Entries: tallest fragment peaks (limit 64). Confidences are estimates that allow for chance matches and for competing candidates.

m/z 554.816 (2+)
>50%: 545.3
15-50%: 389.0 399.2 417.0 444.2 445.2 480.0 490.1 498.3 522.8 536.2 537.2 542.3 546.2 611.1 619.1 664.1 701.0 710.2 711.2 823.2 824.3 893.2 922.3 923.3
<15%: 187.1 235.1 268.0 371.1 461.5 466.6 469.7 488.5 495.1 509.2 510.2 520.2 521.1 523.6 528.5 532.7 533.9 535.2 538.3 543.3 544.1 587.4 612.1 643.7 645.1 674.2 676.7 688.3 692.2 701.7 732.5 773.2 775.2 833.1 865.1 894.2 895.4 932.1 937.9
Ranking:
1. VSVLVTEAYK (prob. 0.99)
Mods: none; Elemental formula: C51H85N11O16; Calculated mass: 1107.6176 Da; Intensity explained: 32%; Bond coverage: 4 of 9; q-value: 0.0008; Observed mass: 1107.617 Da; Residues whose order the peaks leave open: V1-S2, T6-K10
Peak annotations:
y5	611.1
y6	710.2
y7	823.2
y8	922.3
b2	187.1
b4	399.2
b5	498.3
b3-H2O	268.0
a4	371.1
precursor-H2O^2+	545.3
y5 M+1	612.1
y6 M+1	711.2
y7 M+1	824.3

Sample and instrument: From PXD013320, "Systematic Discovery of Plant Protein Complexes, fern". The specimen is from Ceratopteris richardii. Proteolysis was carried out with trypsin. The spectra were recorded on Orbitrap Fusion. The fragment scans are low resolution (about ±0.5 m/z).